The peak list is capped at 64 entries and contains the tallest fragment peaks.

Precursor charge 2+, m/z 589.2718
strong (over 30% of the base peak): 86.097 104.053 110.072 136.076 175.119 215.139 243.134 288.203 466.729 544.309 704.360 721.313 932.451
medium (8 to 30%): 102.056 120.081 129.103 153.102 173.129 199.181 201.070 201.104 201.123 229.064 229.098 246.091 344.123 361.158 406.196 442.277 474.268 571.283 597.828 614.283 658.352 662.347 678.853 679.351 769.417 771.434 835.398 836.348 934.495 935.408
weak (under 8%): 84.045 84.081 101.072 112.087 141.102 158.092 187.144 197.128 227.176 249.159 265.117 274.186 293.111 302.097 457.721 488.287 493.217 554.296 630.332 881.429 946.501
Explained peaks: 175.119 [y1 +R], 493.217 [y4 +SC(cam)A], 721.313 [y6 +PM], 361.158 [y6++], 935.408 [y8 +VD], 243.134 [b2 +LE], 158.092 [y1-NH3], 215.139 [a2], 84.045 [imm E-H2O], 86.097 [imm L/I], 102.056 [imm E], 104.053 [imm M], 112.087 [imm R-NH3]
Sequence: LEVDPMSC(cam)AR 99%
Chemical formula: C47H80N14O17S2
Theoretical neutral mass: 1176.5267 Da
Error: +2.0 ppm
Matched intensity: 38%
Backbone bonds with an ion: 4 of 9
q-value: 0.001
From protein: Proteasome accessory factor PafA2 (FRAAL2870, Q0RLU0)
Position in protein: 340-349
Species: Frankia alni
Order not fixed by the main ion series: L1-E2, V3-D4, P5-M6, S7-A9

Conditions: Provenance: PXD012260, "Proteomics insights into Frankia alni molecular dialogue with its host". The sample is from Frankia alni ACN14a. Sample details: strain: ACN14a. Enzymatic digestion was performed using trypsin. The experiment used Q Exactive as its mass spectrometer.